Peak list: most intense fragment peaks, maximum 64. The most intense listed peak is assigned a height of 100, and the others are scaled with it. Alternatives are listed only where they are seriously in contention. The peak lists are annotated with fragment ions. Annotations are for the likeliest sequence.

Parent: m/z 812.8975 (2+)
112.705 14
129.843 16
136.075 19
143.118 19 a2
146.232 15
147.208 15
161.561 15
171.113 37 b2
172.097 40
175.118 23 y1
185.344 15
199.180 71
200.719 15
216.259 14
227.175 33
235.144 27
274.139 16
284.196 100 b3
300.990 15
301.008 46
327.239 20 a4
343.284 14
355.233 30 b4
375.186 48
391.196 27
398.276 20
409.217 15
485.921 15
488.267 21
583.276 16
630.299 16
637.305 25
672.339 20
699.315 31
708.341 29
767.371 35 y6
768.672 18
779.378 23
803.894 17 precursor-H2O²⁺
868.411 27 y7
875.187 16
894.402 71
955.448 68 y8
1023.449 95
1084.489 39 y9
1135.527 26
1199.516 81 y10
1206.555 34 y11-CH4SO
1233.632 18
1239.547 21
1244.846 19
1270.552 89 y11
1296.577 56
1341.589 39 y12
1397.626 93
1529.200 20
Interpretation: GILAADESTSTM(+15.99)GK(+72.02)R
ID confidence: 90%
Next best: nothing close
Mods: oxidation on M12 and lactylation on K14
Theoretical neutral mass: 1623.7774 Da
Bond coverage: 9 of 14
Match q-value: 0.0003
Order not fixed by the main ion series: G1-I2, S10-K14

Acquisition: The sample analysed here came from Frankliniella sp. BIOUG14947-G11. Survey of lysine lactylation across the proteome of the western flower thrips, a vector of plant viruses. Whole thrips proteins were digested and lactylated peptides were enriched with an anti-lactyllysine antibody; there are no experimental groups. The protease here was trypsin. Measured on Q Exactive HF (HCD).